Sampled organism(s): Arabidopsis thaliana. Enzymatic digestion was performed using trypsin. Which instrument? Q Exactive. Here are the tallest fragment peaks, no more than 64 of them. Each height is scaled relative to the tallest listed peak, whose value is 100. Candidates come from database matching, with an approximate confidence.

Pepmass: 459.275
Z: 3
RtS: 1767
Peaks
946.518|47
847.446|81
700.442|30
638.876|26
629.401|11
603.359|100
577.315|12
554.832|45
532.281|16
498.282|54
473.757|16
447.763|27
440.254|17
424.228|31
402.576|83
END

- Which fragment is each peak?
  y6: 629.401
y7: 700.442
y8^2+: 447.763
y9^2+: 498.282
y10^2+: 554.832
y11^2+: 603.359
y11^3+: 402.576
y12^2+: 638.876
internal-PLTH(+57.02)A: 577.315

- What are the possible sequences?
  VAPLTH(+57.02)AVGNVLK
Match probability: 90%